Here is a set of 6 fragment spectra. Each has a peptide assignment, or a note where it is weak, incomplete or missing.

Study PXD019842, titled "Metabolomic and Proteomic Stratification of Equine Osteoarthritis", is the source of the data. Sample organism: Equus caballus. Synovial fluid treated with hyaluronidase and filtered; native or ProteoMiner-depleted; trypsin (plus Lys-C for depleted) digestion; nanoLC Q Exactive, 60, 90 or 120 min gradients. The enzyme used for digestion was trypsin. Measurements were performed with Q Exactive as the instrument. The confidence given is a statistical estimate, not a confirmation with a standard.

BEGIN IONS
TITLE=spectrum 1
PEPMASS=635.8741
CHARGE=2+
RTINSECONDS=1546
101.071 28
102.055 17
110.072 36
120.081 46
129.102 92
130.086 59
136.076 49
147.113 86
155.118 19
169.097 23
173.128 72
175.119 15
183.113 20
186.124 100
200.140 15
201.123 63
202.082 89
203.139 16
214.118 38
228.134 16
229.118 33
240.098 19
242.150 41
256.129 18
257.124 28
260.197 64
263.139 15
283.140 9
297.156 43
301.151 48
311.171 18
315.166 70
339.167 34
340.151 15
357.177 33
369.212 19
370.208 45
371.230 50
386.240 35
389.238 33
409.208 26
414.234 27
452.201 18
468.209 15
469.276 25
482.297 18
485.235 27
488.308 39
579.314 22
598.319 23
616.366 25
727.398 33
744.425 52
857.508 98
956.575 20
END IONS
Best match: LSNVLQQVEIK
Probability: 99%
Identified fragments: 101.07 is imm. Q, 102.06 is imm. E, 129.10 is y1-H2O, 130.09 is y1-NH3, 147.11 is y1, 173.13 is a2, 183.11 is b2-H2O, 186.12 is int(NV-CO), 200.14 is int(QV-CO), 201.12 is b2, 202.08 is int(SN), 214.12 is int(NV), 228.13 is int(QV), 229.12 is int(VE), 242.15 is int(LQ), 257.12 is int(QQ), 260.20 is y2, 283.14 is int(SNV-H2O), 297.16 is b3-H2O, 301.15 is int(SNV), 315.17 is b3, 339.17 is int(QVE-H2O), 357.18 is int(QVE), 370.21 is int(LQQ), 371.23 is y3-H2O, 386.24 is a4, 389.24 is y3, 414.23 is b4, 469.28 is int(VLQQ), 485.24 is int(QQVE), 488.31 is y4, 616.37 is y5, 727.40 is y6-NH3, 744.43 is y6, 857.51 is y7, 956.58 is y8

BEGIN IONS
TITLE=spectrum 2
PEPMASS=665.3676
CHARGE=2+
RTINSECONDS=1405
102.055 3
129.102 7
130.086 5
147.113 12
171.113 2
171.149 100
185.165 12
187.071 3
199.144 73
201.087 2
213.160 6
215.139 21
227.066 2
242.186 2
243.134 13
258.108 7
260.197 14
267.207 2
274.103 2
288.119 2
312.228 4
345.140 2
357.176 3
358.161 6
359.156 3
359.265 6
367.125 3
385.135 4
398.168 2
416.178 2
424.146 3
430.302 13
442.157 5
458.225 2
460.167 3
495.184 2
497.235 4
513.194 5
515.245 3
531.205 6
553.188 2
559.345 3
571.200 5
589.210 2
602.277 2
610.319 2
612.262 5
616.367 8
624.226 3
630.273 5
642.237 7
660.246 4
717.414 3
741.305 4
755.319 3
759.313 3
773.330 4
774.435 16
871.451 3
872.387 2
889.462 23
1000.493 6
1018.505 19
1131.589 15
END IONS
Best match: VVIEDGTGEAVLK
Probability: 99%
Identified fragments: 102.06 is imm. E, 129.10 is y1-H2O, 130.09 is y1-NH3, 147.11 is y1, 171.11 is int(AV), 171.15 is a2, 185.17 is int(VI-CO), 187.07 is int(GE), 199.14 is b2, 201.09 is int(EA), 213.16 is int(VI), 215.14 is int(IE-CO), 242.19 is y2-H2O, 243.13 is int(IE), 258.11 is int(GEA), 260.20 is y2, 274.10 is int(DGT), 288.12 is int(TGE), 312.23 is b3, 345.14 is int(GTGE), 357.18 is int(GEAV), 358.16 is int(IED), 359.16 is int(TGEA), 359.27 is y3, 430.30 is y4, 559.35 is y5, 616.37 is y6, 717.41 is y7, 774.44 is y8, 871.45 is y9-H2O, 889.46 is y9, 1000.49 is y10-H2O, 1018.51 is y10, 1131.59 is y11

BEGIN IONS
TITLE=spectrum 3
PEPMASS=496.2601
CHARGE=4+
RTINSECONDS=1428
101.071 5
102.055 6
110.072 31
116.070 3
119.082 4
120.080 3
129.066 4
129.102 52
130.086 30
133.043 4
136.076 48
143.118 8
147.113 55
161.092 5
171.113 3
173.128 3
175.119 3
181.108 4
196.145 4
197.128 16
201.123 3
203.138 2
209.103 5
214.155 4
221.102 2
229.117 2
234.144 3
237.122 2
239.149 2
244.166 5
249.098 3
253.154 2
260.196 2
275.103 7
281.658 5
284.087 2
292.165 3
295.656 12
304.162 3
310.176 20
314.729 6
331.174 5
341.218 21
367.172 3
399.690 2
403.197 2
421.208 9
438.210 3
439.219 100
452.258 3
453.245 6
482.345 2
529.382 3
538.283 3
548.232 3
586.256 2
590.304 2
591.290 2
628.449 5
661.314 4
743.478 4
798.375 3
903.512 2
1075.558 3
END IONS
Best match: QLTQHAVEGDC[Carbamidomethyl]DVRLLK
Probability: 90%
Identified fragments: 101.07 is a1, 102.06 is imm. E, 110.07 is imm. H, 129.10 is y1-H2O, 130.09 is y1-NH3, 133.04 is imm. C(cam), 147.11 is y1, 214.16 is a2, 260.20 is y2, 295.66 is b5-H2O++, 314.73 is y5++, 331.17 is b6-H2O++, 367.17 is int(TQH), 438.21 is int(TQHA), 452.26 is y7++, 453.25 is b4-H2O, 482.35 is int(VRLL), 529.38 is y4, 538.28 is y9++, 590.30 is b5-H2O, 591.29 is b5-NH3, 628.45 is y5, 743.48 is y6, 903.51 is y7, 1075.56 is y9

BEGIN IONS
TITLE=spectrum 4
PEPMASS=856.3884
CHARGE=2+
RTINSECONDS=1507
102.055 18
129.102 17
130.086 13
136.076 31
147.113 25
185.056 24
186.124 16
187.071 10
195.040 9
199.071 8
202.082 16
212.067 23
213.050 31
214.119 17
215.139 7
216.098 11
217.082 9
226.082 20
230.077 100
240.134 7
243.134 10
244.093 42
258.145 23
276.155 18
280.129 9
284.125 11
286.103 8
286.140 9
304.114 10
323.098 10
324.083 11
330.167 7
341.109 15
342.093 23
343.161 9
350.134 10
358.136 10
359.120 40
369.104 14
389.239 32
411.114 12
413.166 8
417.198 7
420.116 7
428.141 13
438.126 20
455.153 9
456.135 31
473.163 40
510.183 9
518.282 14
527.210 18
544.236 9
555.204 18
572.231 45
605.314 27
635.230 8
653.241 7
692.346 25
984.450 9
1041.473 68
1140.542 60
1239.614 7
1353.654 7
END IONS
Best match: DNENVVGEYSSELEK
Probability: 99%
Identified fragments: 102.06 is imm. E, 129.10 is y1-H2O, 130.09 is y1-NH3, 136.08 is imm. Y, 147.11 is y1, 186.12 is int(NV-CO), 187.07 is int(GE), 199.07 is int(SE-H2O), 202.08 is a2, 212.07 is b2-H2O, 213.05 is b2-NH3, 214.12 is int(NV), 215.14 is int(EL-CO), 216.10 is int(NE-CO), 217.08 is int(SE), 226.08 is int(NE-H2O), 230.08 is b2, 243.13 is int(EL), 244.09 is int(NE), 258.15 is y2-H2O, 276.16 is y2, 286.10 is int(SSE-H2O), 286.14 is int(VGE), 304.11 is int(SSE), 330.17 is int(SEL), 341.11 is b3-H2O, 342.09 is b3-NH3, 343.16 is int(ENV), 350.13 is int(GEY), 358.14 is int(NEN), 359.12 is b3, 389.24 is y3, 417.20 is int(SSEL), 455.15 is b4-H2O, 456.14 is b4-NH3, 473.16 is b4, 518.28 is y4, 544.24 is a5, 555.20 is b5-NH3, 572.23 is b5, 605.31 is y5, 692.35 is y6, 984.45 is y8, 1041.47 is y9, 1140.54 is y10, 1239.61 is y11, 1353.65 is y12

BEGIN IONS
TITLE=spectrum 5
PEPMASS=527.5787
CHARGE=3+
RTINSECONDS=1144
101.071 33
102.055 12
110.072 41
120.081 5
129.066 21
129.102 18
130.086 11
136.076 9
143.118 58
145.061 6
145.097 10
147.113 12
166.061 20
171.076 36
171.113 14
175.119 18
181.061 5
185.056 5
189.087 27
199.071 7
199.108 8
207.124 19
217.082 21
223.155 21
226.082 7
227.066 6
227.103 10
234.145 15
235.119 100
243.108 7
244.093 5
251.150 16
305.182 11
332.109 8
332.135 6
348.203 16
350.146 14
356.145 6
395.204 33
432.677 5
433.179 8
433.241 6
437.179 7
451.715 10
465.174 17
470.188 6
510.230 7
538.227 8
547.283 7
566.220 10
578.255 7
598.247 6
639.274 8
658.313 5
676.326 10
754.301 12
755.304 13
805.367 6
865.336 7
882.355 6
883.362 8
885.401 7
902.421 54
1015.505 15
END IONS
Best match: TDDPHLPEENQASK
Probability: 99%
Identified fragments: 101.07 is imm. Q, 102.06 is imm. E, 110.07 is imm. H, 129.10 is y1-H2O, 130.09 is y1-NH3, 147.11 is y1, 189.09 is a2, 199.07 is b2-H2O, 217.08 is b2, 234.15 is y2, 305.18 is y3, 332.11 is b3, 348.20 is int(PHL), 350.15 is int(DPH), 356.15 is int(PEE), 433.24 is y4, 451.72 is y8++, 465.17 is int(DDPH), 470.19 is int(PEEN), 538.23 is a5, 547.28 is y5, 566.22 is b5, 598.25 is int(PEENQ), 658.31 is y6-H2O, 676.33 is y6, 805.37 is y7, 885.40 is y8-NH3, 902.42 is y8, 1015.51 is y9
Likely interfering peptide: GLQDEDGYR, charge 2, m/z 526.74; its peaks: 171.11 is b2, 175.12 is y1, 395.20 is y3, 510.23 is y4, 639.27 is y5, 754.30 is y6, 882.36 is y7

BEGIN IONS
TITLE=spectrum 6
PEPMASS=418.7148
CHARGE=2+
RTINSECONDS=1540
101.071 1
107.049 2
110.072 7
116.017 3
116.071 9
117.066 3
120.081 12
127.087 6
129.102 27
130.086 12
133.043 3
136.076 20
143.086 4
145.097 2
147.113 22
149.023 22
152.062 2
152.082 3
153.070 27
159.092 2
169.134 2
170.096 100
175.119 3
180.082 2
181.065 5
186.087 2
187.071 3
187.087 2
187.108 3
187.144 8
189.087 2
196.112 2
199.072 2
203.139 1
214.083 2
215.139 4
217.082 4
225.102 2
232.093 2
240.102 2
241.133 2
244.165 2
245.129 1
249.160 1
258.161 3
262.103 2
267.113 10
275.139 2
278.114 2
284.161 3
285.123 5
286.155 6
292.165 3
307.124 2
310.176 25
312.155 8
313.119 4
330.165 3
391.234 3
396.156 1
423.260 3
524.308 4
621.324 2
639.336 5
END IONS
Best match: no reliable match